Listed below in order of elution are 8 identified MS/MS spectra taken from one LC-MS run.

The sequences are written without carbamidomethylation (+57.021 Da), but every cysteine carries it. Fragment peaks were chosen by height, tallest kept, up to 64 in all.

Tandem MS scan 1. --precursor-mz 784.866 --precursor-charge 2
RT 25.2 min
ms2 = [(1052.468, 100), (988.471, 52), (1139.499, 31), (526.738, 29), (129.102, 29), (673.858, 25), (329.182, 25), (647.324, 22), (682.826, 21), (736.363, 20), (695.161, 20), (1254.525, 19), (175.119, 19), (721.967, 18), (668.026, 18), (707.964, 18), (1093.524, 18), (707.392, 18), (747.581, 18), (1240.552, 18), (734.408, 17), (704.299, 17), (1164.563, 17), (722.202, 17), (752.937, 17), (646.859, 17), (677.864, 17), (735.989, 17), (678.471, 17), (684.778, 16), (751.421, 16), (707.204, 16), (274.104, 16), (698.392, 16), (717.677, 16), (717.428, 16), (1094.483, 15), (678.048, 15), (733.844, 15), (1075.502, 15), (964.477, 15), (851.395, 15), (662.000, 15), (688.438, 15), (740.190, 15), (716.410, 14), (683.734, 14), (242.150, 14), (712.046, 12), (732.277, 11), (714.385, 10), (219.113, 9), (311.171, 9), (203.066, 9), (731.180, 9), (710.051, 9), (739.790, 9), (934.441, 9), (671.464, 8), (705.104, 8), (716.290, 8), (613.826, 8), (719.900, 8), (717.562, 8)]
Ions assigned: 175.119 = y(1), 242.150 = b(3), 311.171 = b(4)-H2O, 329.182 = b(4), 526.738 = y(10) 2+, 988.471 = y(10)-CH4SO, 1052.468 = y(10), 1075.502 = y(11)-CH4SO, 1139.499 = y(11), 1240.552 = y(12)
Rank 1: AGLSTSPSAM[Oxidation]ASTSER
Reliability: good, 90%

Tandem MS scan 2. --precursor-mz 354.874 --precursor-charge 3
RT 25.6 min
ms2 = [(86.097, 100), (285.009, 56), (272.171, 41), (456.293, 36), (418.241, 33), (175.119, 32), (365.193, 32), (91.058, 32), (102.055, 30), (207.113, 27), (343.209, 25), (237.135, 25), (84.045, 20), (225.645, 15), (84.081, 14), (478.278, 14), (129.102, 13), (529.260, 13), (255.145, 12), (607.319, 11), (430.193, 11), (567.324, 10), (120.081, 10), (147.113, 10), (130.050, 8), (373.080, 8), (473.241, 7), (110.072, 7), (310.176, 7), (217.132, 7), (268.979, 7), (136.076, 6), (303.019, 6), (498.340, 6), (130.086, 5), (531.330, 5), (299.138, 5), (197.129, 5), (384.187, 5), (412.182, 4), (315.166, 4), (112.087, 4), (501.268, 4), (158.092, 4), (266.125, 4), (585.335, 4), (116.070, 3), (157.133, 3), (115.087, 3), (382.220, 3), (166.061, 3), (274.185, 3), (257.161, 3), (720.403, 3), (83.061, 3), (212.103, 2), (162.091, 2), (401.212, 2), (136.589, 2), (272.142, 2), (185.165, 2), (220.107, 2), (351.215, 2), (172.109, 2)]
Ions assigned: 84.045 = imm(E-H2O), 86.097 = imm(L/I), 102.055 = imm(E), 110.072 = imm(H), 112.087 = imm(R-NH3), 136.589 = y(2) 2+, 158.092 = y(1)-NH3, 172.109 = y(3) 2+, 175.119 = y(1), 237.135 = b(2), 255.145 = y(2)-NH3, 266.125 = internal HQ, 272.171 = y(2), 343.209 = y(3), 365.193 = b(3), 456.293 = y(4), 478.278 = b(4), 567.324 = y(5)-H2O, 585.335 = y(5), 607.319 = b(5), 720.403 = b(6)
Rank 1: VHQIELAPR
Reliability: firm, 99%
Probable co-eluting peptide: KGEDVLGSVR (3+, m/z 353.86): 274.185 = y(2), 315.166 = b(3), 418.241 = y(4), 430.193 = b(4), 529.260 = b(5)

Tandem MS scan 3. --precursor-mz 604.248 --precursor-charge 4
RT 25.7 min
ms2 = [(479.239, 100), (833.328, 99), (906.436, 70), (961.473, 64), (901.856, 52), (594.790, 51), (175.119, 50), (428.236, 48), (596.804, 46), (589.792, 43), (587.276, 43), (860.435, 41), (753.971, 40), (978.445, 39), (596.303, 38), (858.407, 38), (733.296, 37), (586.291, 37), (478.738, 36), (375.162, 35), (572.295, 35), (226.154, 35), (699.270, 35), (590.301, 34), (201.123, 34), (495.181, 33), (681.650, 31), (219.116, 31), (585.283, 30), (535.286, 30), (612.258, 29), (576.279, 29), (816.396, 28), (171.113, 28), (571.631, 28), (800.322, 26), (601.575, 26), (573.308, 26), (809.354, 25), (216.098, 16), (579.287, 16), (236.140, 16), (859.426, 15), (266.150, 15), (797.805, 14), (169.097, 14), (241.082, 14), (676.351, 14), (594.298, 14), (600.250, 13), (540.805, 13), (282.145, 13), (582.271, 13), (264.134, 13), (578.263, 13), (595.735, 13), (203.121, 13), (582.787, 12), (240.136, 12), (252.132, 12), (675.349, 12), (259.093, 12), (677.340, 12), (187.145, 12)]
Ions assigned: 175.119 = y(1), 375.162 = b(6) 2+, 495.181 = y(3), 601.575 = y(14) 3+, 612.258 = b(5), 699.270 = y(5), 733.296 = y(11) 2+, 797.805 = y(12) 2+, 800.322 = y(6), 833.328 = y(13) 2+, 901.856 = y(14) 2+
Rank 1: HQCSVHAECRDYATGFCCR
Reliability: good, 90%

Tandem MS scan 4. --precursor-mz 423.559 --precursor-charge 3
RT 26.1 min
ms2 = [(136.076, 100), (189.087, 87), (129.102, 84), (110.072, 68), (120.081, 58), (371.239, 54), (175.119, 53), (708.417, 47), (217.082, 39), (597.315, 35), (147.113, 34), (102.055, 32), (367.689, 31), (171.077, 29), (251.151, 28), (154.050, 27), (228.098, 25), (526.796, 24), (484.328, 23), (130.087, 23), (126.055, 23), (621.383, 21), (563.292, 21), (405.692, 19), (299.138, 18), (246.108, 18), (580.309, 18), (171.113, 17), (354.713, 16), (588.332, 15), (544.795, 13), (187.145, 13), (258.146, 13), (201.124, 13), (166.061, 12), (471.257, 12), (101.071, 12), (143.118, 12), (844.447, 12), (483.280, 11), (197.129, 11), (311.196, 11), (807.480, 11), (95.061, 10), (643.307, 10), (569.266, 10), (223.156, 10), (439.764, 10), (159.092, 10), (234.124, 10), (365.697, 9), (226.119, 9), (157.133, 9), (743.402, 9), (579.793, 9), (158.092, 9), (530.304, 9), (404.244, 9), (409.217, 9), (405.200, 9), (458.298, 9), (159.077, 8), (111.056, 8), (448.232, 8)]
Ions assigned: 102.055 = imm(E), 110.072 = imm(H), 158.092 = y(1)-NH3, 175.119 = y(1), 189.087 = a(2), 217.082 = b(2), 228.098 = internal SSA-H2O, 246.108 = internal SSA, 258.146 = internal SAV, 311.196 = y(5) 2+, 354.713 = y(6) 2+, 371.239 = y(3), 404.244 = y(7) 2+, 439.764 = y(8) 2+, 483.280 = y(9) 2+, 484.328 = y(4), 526.796 = y(10) 2+, 621.383 = y(5), 708.417 = y(6), 807.480 = y(7)
Rank 1: SESSAVSHIPVR
Reliability: firm, 99%

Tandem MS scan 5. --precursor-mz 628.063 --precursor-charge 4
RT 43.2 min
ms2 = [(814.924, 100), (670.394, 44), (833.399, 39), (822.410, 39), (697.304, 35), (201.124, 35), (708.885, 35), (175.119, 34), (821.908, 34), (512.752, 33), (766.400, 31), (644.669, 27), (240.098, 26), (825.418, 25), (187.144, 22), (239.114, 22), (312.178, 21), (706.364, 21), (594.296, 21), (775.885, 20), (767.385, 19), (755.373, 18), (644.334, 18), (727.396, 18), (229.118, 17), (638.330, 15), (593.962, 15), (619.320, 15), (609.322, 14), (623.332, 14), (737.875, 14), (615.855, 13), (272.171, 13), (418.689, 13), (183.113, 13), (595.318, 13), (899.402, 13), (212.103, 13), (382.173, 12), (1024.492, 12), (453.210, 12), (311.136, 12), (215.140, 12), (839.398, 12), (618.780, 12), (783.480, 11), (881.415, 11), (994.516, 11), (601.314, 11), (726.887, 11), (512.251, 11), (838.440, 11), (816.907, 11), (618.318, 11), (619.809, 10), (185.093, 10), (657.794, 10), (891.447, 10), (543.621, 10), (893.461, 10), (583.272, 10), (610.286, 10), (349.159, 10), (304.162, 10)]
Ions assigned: 175.119 = y(1), 349.159 = b(6) 2+, 543.621 = y(15) 3+, 583.272 = b(5), 615.855 = y(11) 2+, 697.304 = b(6), 708.885 = y(13) 2+, 766.400 = y(14) 2+, 814.924 = y(15) 2+
Rank 1: TACHLNPSPDGEAYTLASRPPVR
Reliability: good, 90%

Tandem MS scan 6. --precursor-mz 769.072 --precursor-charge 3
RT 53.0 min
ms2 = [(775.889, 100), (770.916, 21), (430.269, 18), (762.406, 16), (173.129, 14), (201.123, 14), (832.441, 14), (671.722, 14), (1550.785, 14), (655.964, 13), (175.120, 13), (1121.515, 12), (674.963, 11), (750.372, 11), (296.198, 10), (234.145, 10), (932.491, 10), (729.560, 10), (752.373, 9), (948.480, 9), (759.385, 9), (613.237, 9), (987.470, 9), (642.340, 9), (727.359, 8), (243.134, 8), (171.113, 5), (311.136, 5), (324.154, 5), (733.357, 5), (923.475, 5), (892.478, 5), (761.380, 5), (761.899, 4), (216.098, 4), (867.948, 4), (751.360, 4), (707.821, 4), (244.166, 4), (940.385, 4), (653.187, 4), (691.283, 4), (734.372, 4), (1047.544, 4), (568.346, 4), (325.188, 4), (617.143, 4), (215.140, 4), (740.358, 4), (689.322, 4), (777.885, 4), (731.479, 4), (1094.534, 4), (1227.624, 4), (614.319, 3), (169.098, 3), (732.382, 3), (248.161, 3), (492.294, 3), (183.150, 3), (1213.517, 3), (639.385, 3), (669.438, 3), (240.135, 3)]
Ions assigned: 173.129 = a(2), 201.123 = b(2), 215.140 = internal LE-CO, 234.145 = y(2), 243.134 = internal LE, 296.198 = b(3)-H2O, 324.154 = internal PPE, 430.269 = y(4), 614.319 = y(11) 2+, 642.340 = b(6), 727.359 = y(13) 2+, 775.889 = y(14) 2+, 832.441 = y(15) 2+, 867.948 = y(16) 2+, 923.475 = y(17)-NH3 2+, 932.491 = b(9)-NH3, 1227.624 = y(11), 1550.785 = y(14)
Rank 1: LSLEQALPPEPKEENAEPVSK
Reliability: good, 90%

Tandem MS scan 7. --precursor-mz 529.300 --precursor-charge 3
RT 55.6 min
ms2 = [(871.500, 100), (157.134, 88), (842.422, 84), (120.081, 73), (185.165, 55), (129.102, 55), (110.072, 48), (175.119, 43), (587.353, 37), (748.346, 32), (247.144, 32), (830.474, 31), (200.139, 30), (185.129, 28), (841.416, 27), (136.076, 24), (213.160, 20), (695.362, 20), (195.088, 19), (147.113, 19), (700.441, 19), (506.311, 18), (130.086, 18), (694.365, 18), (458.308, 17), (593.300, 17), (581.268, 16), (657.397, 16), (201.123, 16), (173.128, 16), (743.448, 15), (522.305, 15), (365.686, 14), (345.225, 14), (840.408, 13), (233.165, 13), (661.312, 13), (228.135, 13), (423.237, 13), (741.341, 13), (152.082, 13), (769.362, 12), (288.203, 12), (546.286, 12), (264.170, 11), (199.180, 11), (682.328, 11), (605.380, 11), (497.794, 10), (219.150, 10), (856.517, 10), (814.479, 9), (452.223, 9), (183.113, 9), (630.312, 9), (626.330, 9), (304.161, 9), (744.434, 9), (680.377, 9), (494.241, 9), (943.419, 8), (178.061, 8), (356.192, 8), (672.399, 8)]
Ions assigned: 110.072 = imm(H), 129.102 = y(1)-H2O, 130.086 = y(1)-NH3, 147.113 = y(1), 195.088 = b(2), 200.139 = y(2)-H2O, 201.123 = y(2)-NH3, 365.686 = b(7) 2+, 494.241 = b(5), 593.300 = b(6), 743.448 = y(7), 856.517 = y(8)
Rank 1: GHADIVHLLLQNGAK
Reliability: good, 90%
Probable co-eluting peptide: AIGNIELGIR (2+, m/z 528.32): 175.119 = y(1), 185.129 = b(2), 288.203 = y(2), 345.225 = y(3), 356.192 = b(4), 458.308 = y(4), 587.353 = y(5), 700.441 = y(6), 814.479 = y(7), 871.500 = y(8)

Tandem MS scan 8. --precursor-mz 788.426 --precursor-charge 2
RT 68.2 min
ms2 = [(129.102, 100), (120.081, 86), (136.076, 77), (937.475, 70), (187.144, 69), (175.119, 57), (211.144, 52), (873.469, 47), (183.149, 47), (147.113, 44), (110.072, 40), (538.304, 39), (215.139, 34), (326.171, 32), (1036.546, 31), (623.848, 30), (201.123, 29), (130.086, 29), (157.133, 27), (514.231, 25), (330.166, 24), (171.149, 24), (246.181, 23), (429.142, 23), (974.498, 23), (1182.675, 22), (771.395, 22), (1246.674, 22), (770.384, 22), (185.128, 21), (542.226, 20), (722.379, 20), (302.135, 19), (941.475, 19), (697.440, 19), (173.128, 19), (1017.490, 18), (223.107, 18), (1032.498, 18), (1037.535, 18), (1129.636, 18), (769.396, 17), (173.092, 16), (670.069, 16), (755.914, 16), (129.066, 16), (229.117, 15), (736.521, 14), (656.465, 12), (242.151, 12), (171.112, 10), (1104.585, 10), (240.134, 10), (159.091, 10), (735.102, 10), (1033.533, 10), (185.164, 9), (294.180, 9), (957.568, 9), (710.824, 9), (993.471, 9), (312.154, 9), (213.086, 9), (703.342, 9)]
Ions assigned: 175.119 = y(1), 187.144 = a(2), 215.139 = b(2), 312.154 = b(3)-H2O, 326.171 = internal LDP, 330.166 = b(3), 623.848 = y(11) 2+, 722.379 = y(6), 937.475 = y(8), 941.475 = b(9), 1036.546 = y(9), 1182.675 = y(11)-CH4SO, 1246.674 = y(11)
Rank 1: TLDPLVNTSSLIM[Oxidation]R
Reliability: firm, 99%

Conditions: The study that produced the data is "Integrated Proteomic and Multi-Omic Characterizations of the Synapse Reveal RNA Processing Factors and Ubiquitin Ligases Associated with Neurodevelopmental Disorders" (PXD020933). Species in the dataset: Homo sapiens and Mus musculus. Experimental condition: strain: hiPSC-derived induced neurons; material: induced neurons; time: 3 weeks; extract: postsynaptic density fraction. The protein sample was treated with trypsin for digestion. Acquisition details: instrument Q Exactive, fragmentation HCD.